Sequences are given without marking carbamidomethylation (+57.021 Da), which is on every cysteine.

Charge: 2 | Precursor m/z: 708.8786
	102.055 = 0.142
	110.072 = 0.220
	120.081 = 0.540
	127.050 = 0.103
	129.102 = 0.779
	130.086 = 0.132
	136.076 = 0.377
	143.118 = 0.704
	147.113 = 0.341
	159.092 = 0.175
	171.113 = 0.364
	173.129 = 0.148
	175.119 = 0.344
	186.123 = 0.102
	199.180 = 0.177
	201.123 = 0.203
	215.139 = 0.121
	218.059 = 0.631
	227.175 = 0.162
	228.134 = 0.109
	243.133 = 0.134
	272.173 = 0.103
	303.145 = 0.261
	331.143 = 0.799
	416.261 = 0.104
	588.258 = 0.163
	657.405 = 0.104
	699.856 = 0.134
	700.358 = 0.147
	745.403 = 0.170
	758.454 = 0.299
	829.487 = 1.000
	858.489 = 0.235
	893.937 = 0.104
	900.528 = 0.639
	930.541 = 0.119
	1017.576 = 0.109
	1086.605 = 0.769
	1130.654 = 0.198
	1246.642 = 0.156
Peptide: CGIWAATQIIQR, 90%
Modified residues: only the fixed ones
Calculated mass: 1415.7344 Da
Intensity explained: 59%
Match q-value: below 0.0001
Neutral mass: 1415.743 Da
Residues the ladder does not order: C1-G2, Q8-I9, I10-Q11
Labelled peaks: 143.118 int GI-CO; 159.092 Imm-W; 171.113 int GI; 175.119 y1; 199.180 int II-CO; 218.059 b2; 227.175 int II; 303.145 a3; 331.143 b3; 416.261 y3; 588.258 b5; 657.405 y5; 700.358 precursor-NH3^2; 758.454 y6; 829.487 y7; 900.528 y8; 1086.605 y9

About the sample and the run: Sample: Nasonia vitripennis. The digestion used trypsin. Acquisition instrument: Q Exactive HF.